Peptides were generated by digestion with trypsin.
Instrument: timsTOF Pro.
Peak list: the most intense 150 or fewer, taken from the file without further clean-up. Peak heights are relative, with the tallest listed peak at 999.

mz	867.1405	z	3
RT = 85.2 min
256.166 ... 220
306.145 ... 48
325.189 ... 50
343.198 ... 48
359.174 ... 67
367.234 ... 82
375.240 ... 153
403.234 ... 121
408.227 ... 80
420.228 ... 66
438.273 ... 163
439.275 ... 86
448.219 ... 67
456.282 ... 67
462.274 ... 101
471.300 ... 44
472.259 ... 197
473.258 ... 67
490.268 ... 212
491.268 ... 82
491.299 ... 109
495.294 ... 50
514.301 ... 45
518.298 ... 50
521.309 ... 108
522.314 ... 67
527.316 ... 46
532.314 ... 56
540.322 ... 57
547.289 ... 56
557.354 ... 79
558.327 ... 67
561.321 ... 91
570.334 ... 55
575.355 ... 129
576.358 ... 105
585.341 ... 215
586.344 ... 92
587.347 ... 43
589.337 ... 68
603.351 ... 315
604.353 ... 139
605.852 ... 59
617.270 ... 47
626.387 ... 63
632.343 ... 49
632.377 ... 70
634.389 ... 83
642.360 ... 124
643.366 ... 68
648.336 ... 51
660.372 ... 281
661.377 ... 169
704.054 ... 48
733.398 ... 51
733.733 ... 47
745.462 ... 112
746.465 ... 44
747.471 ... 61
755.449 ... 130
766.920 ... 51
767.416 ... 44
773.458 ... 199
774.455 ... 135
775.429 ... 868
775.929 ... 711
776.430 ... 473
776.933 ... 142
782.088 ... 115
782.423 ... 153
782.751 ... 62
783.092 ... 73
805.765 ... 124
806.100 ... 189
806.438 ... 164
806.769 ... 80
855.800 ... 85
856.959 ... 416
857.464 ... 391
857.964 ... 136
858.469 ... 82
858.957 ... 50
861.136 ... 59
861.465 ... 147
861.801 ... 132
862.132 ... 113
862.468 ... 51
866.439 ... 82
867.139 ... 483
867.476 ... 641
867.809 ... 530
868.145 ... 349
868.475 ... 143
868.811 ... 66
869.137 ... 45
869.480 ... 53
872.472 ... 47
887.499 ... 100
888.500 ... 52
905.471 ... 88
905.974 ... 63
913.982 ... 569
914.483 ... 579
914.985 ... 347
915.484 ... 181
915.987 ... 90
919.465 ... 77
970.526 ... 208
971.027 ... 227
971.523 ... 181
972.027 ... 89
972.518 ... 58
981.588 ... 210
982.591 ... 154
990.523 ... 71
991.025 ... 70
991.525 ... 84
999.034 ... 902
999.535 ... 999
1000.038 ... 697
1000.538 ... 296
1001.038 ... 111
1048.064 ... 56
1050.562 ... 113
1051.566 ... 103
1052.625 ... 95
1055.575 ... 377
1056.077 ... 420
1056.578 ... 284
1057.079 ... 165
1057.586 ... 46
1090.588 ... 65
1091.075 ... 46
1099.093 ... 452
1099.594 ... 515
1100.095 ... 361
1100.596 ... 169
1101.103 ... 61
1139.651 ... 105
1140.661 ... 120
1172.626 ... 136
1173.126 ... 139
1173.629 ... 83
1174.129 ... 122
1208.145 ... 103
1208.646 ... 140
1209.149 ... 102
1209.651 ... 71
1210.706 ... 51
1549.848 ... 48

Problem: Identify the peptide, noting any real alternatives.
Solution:
1) LAAFSLGINYPNQASAPHLILGGFK [near certain]

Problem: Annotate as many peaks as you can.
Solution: 256.166 [b3]; 306.145 [int. AFS]; 375.240 [a4]; 403.234 [b4]; 408.227 [y4]; 448.219 [int. GINY]; 462.274 [a5]; 472.259 [b5-H2O]; 473.258 [b5-H2O isotope]; 490.268 [b5]; 491.268 [b5 isotope]; 491.299 [y9++]; 518.298 [y10-NH3++]; 521.309 [y5]; 522.314 [y5 isotope]; 570.334 [y11++]; 575.355 [a6]; 585.341 [b6-H2O]; 586.344 [b6-H2O isotope]; 587.347 [b6-H2O 2nd isotope]; 603.351 [b6]; 604.353 [b6 isotope]; 605.852 [y12++]; 632.377 [a7]; 634.389 [y6]; 642.360 [b7-H2O]; 643.366 [b7-H2O isotope]; 660.372 [b7]; 661.377 [b7 isotope]; 745.462 [a8]; 746.465 [a8 isotope]; 747.471 [y7]; 755.449 [b8-H2O]; 766.920 [y15-NH3++]; 767.416 [y15-NH3++ isotope]; 773.458 [b8]; 774.455 [b8 isotope]; 775.429 [y15++]; 775.929 [y15++ isotope]; 776.430 [y15++ 2nd isotope]; 776.933 [y15++ 3rd isotope]; 782.088 [y22+++]; 782.423 [y22+++ isotope]; 782.751 [y22+++ 2nd isotope]; 783.092 [y22+++ 3rd isotope]; 805.765 [y23+++]; 806.100 [y23+++ isotope]; 806.438 [y23+++ 2nd isotope]; 806.769 [y23+++ 3rd isotope]; 856.959 [y16++]; 857.464 [y16++ isotope]; 857.964 [y16++ 2nd isotope]; 858.469 [y16++ 3rd isotope]; 861.136 [prec-H2O+++]; 861.465 [prec-NH3+++]; 861.801 [prec-NH3+++ isotope]; 862.132 [prec-NH3+++ 2nd isotope]; 862.468 [prec-NH3+++ 3rd isotope]; 867.139 [prec+++]; 867.476 [prec+++ isotope]; 867.809 [prec+++ 2nd isotope]; 868.145 [prec+++ 3rd isotope]; 887.499 [b9]; 888.500 [b9 isotope]; 905.471 [y17-NH3++]; 905.974 [y17-NH3++ isotope]; 913.982 [y17++]; 914.483 [y17++ isotope]; 914.985 [y17++ 2nd isotope]; 915.484 [y17++ 3rd isotope]; 970.526 [y18++]; 971.027 [y18++ isotope]; 971.523 [y18++ 2nd isotope]; 972.027 [y18++ 3rd isotope]; 981.588 [y9]; 982.591 [y9 isotope]; 990.523 [y19-NH3++]; 991.025 [y19-NH3++ isotope]; 991.525 [y19-NH3++ 2nd isotope]; 999.034 [y19++]; 999.535 [y19++ isotope]; 1000.038 [y19++ 2nd isotope]; 1000.538 [y19++ 3rd isotope]; 1050.562 [b10]; 1051.566 [b10 isotope]; 1052.625 [y10]; 1055.575 [y20++]; 1056.077 [y20++ isotope]; 1056.578 [y20++ 2nd isotope]; 1057.079 [y20++ 3rd isotope]; 1090.588 [y21-NH3++]; 1099.093 [y21++]; 1099.594 [y21++ isotope]; 1100.095 [y21++ 2nd isotope]; 1100.596 [y21++ 3rd isotope]; 1139.651 [y11]; 1140.661 [y11 isotope]; 1172.626 [y22++]; 1173.126 [y22++ isotope]; 1173.629 [y22++ 2nd isotope]; 1174.129 [y22++ 3rd isotope]; 1208.145 [y23++]; 1208.646 [y23++ isotope]; 1209.149 [y23++ 2nd isotope]; 1209.651 [y23++ 3rd isotope]; 1210.706 [y12]; 1549.848 [y15]